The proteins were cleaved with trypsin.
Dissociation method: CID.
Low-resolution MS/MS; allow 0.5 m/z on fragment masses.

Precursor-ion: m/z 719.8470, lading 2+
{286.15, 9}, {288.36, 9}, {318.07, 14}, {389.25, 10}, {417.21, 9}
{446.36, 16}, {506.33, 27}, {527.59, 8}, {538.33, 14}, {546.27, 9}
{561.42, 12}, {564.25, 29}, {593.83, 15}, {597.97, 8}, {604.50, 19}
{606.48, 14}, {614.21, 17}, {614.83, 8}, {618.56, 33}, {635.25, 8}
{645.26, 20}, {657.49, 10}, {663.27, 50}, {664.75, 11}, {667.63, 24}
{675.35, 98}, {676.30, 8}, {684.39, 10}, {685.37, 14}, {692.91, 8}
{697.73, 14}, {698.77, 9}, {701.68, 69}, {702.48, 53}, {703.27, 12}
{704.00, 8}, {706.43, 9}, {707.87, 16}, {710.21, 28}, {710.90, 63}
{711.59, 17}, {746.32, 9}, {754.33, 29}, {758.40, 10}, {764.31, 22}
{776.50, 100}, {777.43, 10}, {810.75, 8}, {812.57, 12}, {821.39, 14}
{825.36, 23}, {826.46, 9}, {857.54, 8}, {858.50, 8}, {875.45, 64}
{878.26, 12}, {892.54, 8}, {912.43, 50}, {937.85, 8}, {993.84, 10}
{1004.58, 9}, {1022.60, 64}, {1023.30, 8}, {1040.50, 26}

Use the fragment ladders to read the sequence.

Precursor record: m/z 719.8470 | charge 2+ | neutral mass 1437.679 Da.

Reading the y ions from the C-terminus, with water plus a proton (19.018) as the start:
y2 288.36: +269.34 = perhaps L/I + R (order unknown)
y3 389.25: +100.89 = T
y4 446.36: +57.11 = G
y5 561.42: +115.06 = D
y6 618.56: +57.14 = G
y7 675.35: +56.79 = G
y8 776.50: +101.15 = T
y9 875.45: +98.95 = V
y10 1022.60: +147.15 = F
Remaining mass between the last y ion and MH+: 416.09 = an unread stretch

We read the b series from the N-terminus, starting from a proton (1.007):
b 318.07: +317.06 = perhaps M + W (order unknown)
b 417.21: +99.14 = V
b 564.25: +147.04 = F
b 663.27: +99.02 = V
b 764.31: +101.04 = T
b 821.39: +57.08 = G
b 878.26: +56.87 = G

These singly charged ions give only part of the sequence: <gap 317.06>VFVTGGDGT<gap 269.34>.

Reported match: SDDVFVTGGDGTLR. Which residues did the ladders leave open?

317.06: SDD, 317.086 by calculation
269.34: LR, 269.185 by calculation
Calculated mass 1437.674 Da; observed 1437.679 Da.

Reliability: 0.99
Ion assignments: 288.36 y2, 318.07 b3, 389.25 y3, 417.21 b4, 446.36 y4, 546.27 b5-H2O, 561.42 y5, 564.25 b5, 618.56 y6, 635.25 a6, 645.26 b6-H2O, 663.27 b6, 675.35 y7, 676.30 y7 isotope, 710.90 precursor-H2O++, 746.32 b7-H2O, 758.40 y8-H2O, 764.31 b7, 776.50 y8, 777.43 y8 isotope, 821.39 b8, 875.45 y9, 878.26 b9, 1004.58 y10-H2O, 1022.60 y10